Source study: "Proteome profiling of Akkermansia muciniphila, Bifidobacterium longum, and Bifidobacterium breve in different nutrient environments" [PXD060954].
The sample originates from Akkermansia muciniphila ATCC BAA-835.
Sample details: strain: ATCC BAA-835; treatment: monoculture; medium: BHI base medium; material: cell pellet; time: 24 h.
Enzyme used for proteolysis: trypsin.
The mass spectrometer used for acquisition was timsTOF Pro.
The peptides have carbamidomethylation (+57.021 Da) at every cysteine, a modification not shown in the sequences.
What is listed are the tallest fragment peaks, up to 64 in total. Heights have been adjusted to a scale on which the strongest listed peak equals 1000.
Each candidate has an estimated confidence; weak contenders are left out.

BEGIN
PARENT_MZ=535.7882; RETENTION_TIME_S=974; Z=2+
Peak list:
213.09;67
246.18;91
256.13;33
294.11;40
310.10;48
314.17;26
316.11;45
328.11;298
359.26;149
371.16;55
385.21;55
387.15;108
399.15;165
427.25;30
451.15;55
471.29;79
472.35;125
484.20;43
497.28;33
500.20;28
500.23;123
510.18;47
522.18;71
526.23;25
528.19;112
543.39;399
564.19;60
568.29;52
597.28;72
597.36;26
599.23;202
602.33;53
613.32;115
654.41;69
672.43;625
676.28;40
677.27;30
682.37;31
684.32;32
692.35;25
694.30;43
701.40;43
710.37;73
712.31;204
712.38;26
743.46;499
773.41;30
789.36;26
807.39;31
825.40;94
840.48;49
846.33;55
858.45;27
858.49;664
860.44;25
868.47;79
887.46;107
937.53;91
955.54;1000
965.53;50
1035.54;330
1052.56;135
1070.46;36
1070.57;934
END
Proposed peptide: DPDAEALLVK
Probability: 0.99
Alternative assignments: none
Elemental formula: C47H79N11O17; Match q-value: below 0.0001; Protein match: oligopeptidase A (Amuc_2167, B2UPU6); Precursor neutral mass: 1069.562 Da; Order taken from the database: V9-K10
Peak labels: b_2 = 213.09, y_2 = 246.18, b_3-H2O = 310.10, internal-EAL = 314.17, internal-DAE = 316.11, b_3 = 328.11, y_3 = 359.26, a_4 = 371.16, internal-AEAL = 385.21, internal-DAEA = 387.15, b_4 = 399.15, internal-EALL = 427.25, y_4 = 472.35, internal-PDAEA = 484.20, a_5 = 500.20, b_5-H2O = 510.18, b_5 = 528.19, y_5 = 543.39, internal-PDAEAL = 597.28, b_6 = 599.23, y_6-H2O = 654.41, y_6 = 672.43, a_7 = 684.32, b_7-H2O = 694.30, b_7 = 712.31, y_7 = 743.46, b_8-H2O = 807.39, b_8 = 825.40, y_8-H2O = 840.48, y_8 = 858.49, y_9-H2O = 937.53, y_9 = 955.54, p = 1070.57
Probably co-isolated: AIGEVMPNLK [z=2] - y_4 = 471.29, y_5 = 602.33, y_6 = 701.40, y_8 = 887.46